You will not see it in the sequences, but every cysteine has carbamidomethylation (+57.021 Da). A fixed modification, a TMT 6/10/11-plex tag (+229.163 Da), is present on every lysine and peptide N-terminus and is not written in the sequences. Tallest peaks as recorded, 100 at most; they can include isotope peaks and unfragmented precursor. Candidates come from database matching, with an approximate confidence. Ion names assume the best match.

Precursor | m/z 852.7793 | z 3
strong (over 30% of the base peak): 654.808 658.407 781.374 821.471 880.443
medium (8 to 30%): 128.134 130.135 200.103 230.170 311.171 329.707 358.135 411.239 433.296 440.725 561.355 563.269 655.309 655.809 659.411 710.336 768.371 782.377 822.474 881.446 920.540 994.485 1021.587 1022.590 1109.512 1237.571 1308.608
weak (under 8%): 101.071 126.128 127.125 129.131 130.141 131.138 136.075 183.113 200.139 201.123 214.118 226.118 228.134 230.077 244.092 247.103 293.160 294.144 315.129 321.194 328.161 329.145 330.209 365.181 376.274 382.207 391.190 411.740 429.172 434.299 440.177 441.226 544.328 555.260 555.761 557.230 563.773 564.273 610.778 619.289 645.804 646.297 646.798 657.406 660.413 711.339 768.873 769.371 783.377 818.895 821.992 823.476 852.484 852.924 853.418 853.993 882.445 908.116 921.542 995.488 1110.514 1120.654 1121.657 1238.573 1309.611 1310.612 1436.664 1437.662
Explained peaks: y1 376.274; y2 433.296; y3 561.355; y4 658.407; y4(2+) 329.707; y5 821.471; y5(2+) 411.239; y6 920.540; y7 1021.587; y8 1120.654; b3 563.269; b4 710.336; b5 781.374; b6 880.443; b7 994.485; b8 1109.512; b9 1237.571; b10 1308.608; b11 1436.664; y3-NH3 544.328; y4-NH3(2+) 321.194; int(VT-H2O) 183.113; int(QA) 200.103; int(QV-CO) 200.139; int(VT) 201.123; int(VN) 214.118; int(PQ) 226.118; int(QV) 228.134; int(ND) 230.077; int(DQ) 244.092; int(DQA) 315.129; int(QAQ) 328.161; int(VND) 329.145; int(NDQ) 358.135; int(NDQA) 429.172; Imm-Q 101.071; Imm-Y 136.075; whole tag 230.170; reporter 126.128; reporter 127.125; reporter 128.134; reporter 129.131; reporter 130.135; reporter 130.141; reporter 131.138; y4(2+) isotope 330.209; y5(2+) isotope 411.740; y2 isotope 434.299; b3 isotope 564.273; y4 isotope 659.411; y4 2nd isotope 660.413; b4 isotope 711.339; b5 isotope 782.377; b5 2nd isotope 783.377; y5 isotope 822.474; y5 2nd isotope 823.476; b6 isotope 881.446; b6 2nd isotope 882.445; y6 isotope 921.542; b7 isotope 995.488; y7 isotope 1022.590; b8 isotope 1110.514; y8 isotope 1121.657; b9 isotope 1238.573; b10 isotope 1309.611; b10 2nd isotope 1310.612; b11 isotope 1437.662
Match: SMDFAVNDQAQVTVYPQGK
Posterior probability: 99%
Modified residues: only the fixed ones
Mass error: +2.5 ppm
Intensity explained: 77%
Backbone bonds with an ion: 16 of 18
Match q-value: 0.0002
Measured neutral mass: 2555.316 Da

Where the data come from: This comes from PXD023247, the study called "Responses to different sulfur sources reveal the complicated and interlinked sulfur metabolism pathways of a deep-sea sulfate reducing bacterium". Sample from Oceanidesulfovibrio marinus. Cleavage enzyme: trypsin. Note that the data were acquired on Q Exactive Plus with HCD fragmentation.